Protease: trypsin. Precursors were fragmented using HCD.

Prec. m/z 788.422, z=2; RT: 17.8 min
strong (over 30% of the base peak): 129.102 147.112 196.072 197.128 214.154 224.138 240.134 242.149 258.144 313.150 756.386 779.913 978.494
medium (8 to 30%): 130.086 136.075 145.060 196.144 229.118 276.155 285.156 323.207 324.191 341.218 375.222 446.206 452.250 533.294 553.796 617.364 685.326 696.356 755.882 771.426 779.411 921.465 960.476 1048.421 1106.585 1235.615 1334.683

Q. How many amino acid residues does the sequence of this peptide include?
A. The peptide has 14 residues.

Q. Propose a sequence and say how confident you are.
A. QLVEKGPQYGTVEK
Confidence in the match: confident, 99%

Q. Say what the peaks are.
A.
mz,ion
129.102,y1-H2O
978.494,y9
214.154,a2
242.149,b2
258.144,y2-H2O
224.138,b2-H2O
779.913,precursor-NH3++
147.112,y1
341.218,b3
1106.585,y10
276.155,y2
130.086,y1-NH3
1334.683,y12
921.465,y8
1235.615,y11
696.356,y6
779.411,precursor-H2O++
533.294,y5
323.207,b3-H2O
229.118,int VE
960.476,y9-H2O
553.796,y10++
324.191,b3-NH3
136.075,Imm-Y
452.250,b4-H2O
375.222,y3

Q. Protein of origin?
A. Protein kinase C and casein kinase substrate in neurons protein 2 (PACSIN2, Q9UNF0), residues 68 to 81.